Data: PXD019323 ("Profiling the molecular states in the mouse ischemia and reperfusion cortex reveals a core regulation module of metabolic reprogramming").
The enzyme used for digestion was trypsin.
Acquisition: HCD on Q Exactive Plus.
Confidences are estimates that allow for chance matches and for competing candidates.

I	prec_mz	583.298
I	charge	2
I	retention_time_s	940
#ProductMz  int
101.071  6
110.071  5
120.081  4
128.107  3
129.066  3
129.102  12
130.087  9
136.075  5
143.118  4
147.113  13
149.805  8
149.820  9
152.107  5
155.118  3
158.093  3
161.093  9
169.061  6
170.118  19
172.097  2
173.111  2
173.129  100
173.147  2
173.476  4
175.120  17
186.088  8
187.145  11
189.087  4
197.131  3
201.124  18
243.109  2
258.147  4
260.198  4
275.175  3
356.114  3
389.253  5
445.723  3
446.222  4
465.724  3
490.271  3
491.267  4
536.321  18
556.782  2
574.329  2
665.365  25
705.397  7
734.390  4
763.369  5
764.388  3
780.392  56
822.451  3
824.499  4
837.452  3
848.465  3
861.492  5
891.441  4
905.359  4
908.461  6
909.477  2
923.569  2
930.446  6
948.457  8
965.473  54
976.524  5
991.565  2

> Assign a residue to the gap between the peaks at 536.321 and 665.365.
For a gap of 129.044, the match is glutamate (E), with residue mass 129.043.

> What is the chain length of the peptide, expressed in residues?
Residue count: 9.

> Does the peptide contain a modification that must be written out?
Yes. Modification list: hydroxyisobutyrylation on K8.

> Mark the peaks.
101.07: immonium Q
120.08: immonium F
158.09: y1-NH3
173.13: a2
175.12: y1
186.09: internal-GQ
201.12: b2
258.15: b3
389.25: y2
445.72: y6-H2O^2
446.22: y6-NH3^2
536.32: y3
665.37: y4
763.37: y5-NH3
780.39: y5
908.46: y6
948.46: y7-NH3
965.47: y7

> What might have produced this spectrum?
SIGQDEFK[hydroxyisobutyryl]R
Certainty: fairly high, 90%

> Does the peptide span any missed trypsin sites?
No, none.

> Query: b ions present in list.
b2 and b3.